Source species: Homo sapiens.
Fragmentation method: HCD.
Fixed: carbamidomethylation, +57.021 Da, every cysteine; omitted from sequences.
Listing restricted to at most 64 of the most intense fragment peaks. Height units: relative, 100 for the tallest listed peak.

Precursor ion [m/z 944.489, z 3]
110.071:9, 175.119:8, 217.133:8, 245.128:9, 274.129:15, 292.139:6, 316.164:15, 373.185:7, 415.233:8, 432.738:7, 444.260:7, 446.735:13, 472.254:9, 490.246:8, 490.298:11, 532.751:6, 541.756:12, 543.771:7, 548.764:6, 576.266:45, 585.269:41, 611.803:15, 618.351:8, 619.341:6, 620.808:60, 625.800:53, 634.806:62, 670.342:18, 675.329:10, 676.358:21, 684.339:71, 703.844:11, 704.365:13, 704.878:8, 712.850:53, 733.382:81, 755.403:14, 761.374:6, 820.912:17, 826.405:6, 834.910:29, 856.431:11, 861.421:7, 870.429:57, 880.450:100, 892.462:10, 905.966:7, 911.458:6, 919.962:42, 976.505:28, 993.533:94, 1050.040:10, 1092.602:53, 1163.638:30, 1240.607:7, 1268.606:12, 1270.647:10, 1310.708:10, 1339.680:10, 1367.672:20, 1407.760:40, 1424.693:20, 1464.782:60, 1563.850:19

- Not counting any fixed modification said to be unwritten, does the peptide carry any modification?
  No.

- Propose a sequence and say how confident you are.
  #1 PHGLRHHSCSVVGPFAVLFGGETLTR	high, 98%

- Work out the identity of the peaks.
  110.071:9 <immonium H>, 175.119:8 <y1>, 217.133:8 <internal-PF-CO>, 245.128:9 <internal-PF>, 274.129:15 <b3-H2O>, 292.139:6 <b3>, 316.164:15 <internal-PFA>, 373.185:7 <internal-GPFA>, 415.233:8 <internal-PFAV>, 432.738:7 <?>, 444.260:7 <?>, 446.735:13 <?>, 472.254:9 <?>, 490.246:8 <?>, 490.298:11 <y4>, 532.751:6 <b9-H2O^2>, 541.756:12 <b9^2>, 543.771:7 <?>, 548.764:6 <?>, 576.266:45 <b10-H2O^2>, 585.269:41 <b10^2>, 611.803:15 <?>, 618.351:8 <?>, 619.341:6 <y5>, 620.808:60 <?>, 625.800:53 <b11-H2O^2>, 634.806:62 <b11^2>, 670.342:18 <?>, 675.329:10 <b12-H2O^2>, 676.358:21 <y6>, 684.339:71 <b12^2>, 703.844:11 <b13-H2O^2>, 704.365:13 <?>, 704.878:8 <?>, 712.850:53 <b13^2>, 733.382:81 <y7>, 755.403:14 <?>, 761.374:6 <b14^2>, 820.912:17 <?>, 826.405:6 <b15-NH3^2>, 834.910:29 <b15^2>, 856.431:11 <?>, 861.421:7 <b16-H2O^2>, 870.429:57 <b16^2>, 880.450:100 <y8>, 892.462:10 <?>, 905.966:7 <?>, 911.458:6 <b17-NH3^2>, 919.962:42 <b17^2>, 976.505:28 <b18^2>, 993.533:94 <y9>, 1050.040:10 <b19^2>, 1092.602:53 <y10>, 1163.638:30 <y11>, 1240.607:7 <a11>, 1268.606:12 <b11>, 1270.647:10 <?>, 1310.708:10 <y12>, 1339.680:10 <a12>, 1367.672:20 <b12>, 1407.760:40 <y13>, 1424.693:20 <b13>, 1464.782:60 <y14>, 1563.850:19 <y15>

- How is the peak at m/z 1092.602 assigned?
  m/z 1092.602 corresponds to y10, i.e. the last 10 residues (VLFGGETLTR), charge 1+.

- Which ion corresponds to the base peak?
  The identity of the m/z 880.450 peak is y8: the last 8 residues (FGGETLTR), charge 1+.